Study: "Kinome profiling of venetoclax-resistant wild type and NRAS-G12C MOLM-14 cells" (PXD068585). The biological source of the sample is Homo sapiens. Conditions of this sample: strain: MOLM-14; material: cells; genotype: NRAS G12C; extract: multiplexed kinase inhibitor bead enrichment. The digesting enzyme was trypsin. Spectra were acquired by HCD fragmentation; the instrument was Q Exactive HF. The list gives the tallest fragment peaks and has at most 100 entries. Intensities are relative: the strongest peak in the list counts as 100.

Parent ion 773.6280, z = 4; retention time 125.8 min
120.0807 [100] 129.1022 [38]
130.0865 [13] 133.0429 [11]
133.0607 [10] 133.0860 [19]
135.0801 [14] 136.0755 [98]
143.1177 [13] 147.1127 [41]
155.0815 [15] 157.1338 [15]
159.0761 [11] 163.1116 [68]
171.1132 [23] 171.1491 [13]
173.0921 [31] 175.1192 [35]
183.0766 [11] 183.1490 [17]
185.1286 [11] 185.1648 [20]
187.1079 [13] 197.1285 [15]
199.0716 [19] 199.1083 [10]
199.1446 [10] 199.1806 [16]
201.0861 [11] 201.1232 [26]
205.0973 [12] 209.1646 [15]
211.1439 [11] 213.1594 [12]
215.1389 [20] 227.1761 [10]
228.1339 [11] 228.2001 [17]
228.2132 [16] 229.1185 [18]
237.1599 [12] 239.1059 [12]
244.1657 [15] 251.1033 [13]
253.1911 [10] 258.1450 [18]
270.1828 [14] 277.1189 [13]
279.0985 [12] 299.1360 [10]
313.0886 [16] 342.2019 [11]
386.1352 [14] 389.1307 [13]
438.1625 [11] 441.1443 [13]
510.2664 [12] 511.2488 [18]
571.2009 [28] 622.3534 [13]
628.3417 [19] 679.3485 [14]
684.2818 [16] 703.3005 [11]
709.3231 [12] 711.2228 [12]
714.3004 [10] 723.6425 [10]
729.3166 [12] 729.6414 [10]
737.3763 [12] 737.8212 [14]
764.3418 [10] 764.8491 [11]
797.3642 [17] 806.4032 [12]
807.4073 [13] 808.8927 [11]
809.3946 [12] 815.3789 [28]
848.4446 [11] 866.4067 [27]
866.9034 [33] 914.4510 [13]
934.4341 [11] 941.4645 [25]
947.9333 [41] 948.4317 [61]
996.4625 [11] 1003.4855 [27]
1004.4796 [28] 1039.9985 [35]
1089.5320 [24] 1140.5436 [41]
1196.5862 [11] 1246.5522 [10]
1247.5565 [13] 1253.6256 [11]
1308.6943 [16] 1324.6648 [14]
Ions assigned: {"y1+": 147.1127, "y5+": 622.3534, "y6+": 737.3763, "y8+": 1003.4855, "y9+": 1140.5436, "y10+": 1253.6256, "y11+": 1324.6648, "y13++": 808.8927, "y14++": 866.4067, "y15++": 947.9333, "y16++": 1004.4796, "y17++": 1039.9985, "y18++": 1089.5320, "b2+": 201.0861, "b8+": 815.3789, "b9+": 914.4510, "y1-H2O+": 129.1022, "y1-NH3+": 130.0865, "y2-NH3+": 258.1450, "b2-H2O+": 183.0766, "b6-H2O+": 571.2009, "b7-H2O+": 684.2818, "b8-H2O+": 797.3642, "a2+": 173.0921, "internal-VVA": 270.1828, "internal-DII": 342.2019, "internal-GSED": 389.1307, "imm F": 120.0807, "imm Y": 136.0755, "y13++ 13C": 809.3946, "y14++ 13C": 866.9034, "y15++ 13C": 948.4317}
Putative peptide: EAGSEDIIVVALYDYEAIHHEDLSFQK, probability 0.99
Elemental formula: C139H207N33O47
Theoretical neutral mass: 3090.4822 Da
Precursor error: +0.2 ppm
Backbone bonds with an ion: 15 of 26
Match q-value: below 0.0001
From protein: Tyrosine-protein kinase HCK (HCK, P08631)
Location: 75-101
Taxon: Homo sapiens
Measured neutral mass: 3090.483 Da
Residues the ladder does not order: E1-A2, G3-I8, Y15-E16, H20-E21, L23-Q26